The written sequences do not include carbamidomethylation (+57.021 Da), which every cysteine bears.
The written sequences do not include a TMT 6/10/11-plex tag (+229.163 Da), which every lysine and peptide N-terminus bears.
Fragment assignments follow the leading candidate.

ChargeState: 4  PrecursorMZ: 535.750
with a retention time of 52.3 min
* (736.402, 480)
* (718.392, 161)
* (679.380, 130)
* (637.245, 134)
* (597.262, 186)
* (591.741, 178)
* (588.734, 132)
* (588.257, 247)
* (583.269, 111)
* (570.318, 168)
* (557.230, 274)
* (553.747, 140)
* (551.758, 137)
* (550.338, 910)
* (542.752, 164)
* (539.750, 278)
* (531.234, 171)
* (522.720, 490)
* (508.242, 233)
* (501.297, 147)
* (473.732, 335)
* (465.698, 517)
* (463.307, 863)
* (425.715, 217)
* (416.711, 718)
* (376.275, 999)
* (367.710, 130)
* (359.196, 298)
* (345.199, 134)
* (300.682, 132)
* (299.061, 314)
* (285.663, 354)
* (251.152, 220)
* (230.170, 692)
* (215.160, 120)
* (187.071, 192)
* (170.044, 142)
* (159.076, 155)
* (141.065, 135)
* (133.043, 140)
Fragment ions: y_1+ at 376.275 | y_2+ at 463.307 | y_3+ at 550.338 | y_4+ at 679.380 | y_5+ at 736.402 | b_2+ at 501.297 | b_2++ at 251.152 | b_5++ at 465.698 | b_6++ at 522.720 | y_5-H2O+ at 718.392 | b_3-H3PO4+ at 570.318 | b_3-H3PO4++ at 285.663 | b_4-H3PO4++ at 359.196 | b_5-H3PO4++ at 416.711 | b_6-H3PO4++ at 473.732 | b_7-H3PO4++ at 553.747 | b_8-H3PO4++ at 597.262 | b_8-H2O++ at 637.245 | int(GE-CO) at 159.076 | int(GE) at 187.071 | Imm-C(cam) at 133.043 | intact tag at 230.170
Possible identities:
- RDS[Phospho]FDNCSLGESSK: 99%
Modified residues: phosphorylation on S3
Chemical formula: C79[13C]8H141N22[15N]2O34PS
Monoisotopic mass: 2138.9709 Da
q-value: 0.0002
From protein: Telomere-associated protein RIF1 (RIF1, Q5UIP0)
Location: 1686-1699
Species: Homo sapiens
Measured neutral mass: 2138.971 Da
Residues the ladder does not order: R1-D2, S3-D5, C7-L9

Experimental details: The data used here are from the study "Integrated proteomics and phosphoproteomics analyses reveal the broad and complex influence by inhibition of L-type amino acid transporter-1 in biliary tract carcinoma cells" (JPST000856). The origin of the sample is Homo sapiens. Sample details: strain: KKU-213; material: biliary tract cancer cells; extract: IMAC phosphopeptide enrichment. Proteins were cut into peptides with trypsin. For these measurements the instrument was Q Exactive.